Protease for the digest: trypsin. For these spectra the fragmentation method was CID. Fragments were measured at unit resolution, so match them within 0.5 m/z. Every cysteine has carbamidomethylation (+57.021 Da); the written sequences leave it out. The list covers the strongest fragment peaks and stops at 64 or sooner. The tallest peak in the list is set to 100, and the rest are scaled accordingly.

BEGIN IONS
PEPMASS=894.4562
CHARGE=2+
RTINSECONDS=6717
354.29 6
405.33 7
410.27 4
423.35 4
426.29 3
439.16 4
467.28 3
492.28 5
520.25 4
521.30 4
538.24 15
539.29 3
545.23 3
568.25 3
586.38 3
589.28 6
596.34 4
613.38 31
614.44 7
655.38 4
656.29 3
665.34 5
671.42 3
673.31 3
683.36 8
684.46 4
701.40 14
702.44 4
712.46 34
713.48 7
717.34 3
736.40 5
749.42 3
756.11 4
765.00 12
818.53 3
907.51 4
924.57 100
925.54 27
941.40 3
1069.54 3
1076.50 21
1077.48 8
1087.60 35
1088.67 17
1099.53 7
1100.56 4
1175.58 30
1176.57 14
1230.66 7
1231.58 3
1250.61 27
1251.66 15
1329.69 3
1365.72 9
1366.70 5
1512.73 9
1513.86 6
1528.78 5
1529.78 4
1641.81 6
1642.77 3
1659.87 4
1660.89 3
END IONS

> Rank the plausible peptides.
KFFDYYPDVPANAIK (secure)

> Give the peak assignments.
613.38 = y6, 712.46 = y7 +V, 924.57 = y9 +PD, 1087.60 = y10 +Y, 1250.61 = y11 +Y, 1365.72 = y12 +D, 1512.73 = y13 +F, 1659.87 = y14 +F, 423.35 = b3 +KFF, 538.24 = b4 +D, 701.40 = b5 +Y, 1076.50 = b8 +YPD, 1175.58 = b9 +V, 1528.78 = b13, 765.00 = b13++, 596.34 = y6-NH3, 907.51 = y9-NH3, 1069.54 = y10-H2O, 520.25 = b4-H2O, 673.31 = a5, 539.29 = b4 isotope, 614.44 = y6 isotope, 702.44 = b5 isotope, 713.48 = y7 isotope, 925.54 = y9 isotope, 1077.48 = b8 isotope, 1088.67 = y10 isotope, 1176.57 = b9 isotope, 1251.66 = y11 isotope, 1366.70 = y12 isotope, 1513.86 = y13 isotope, 1529.78 = b13 isotope, 1660.89 = y14 isotope

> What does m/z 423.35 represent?
m/z 423.35 is labelled b3, which refers to the first 3 residues (KFF), charge 1+.

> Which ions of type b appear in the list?
b3, b4, b5, b8, b9 and b13.

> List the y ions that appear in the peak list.
y6, y7, y9, y10, y11, y12, y13 and y14.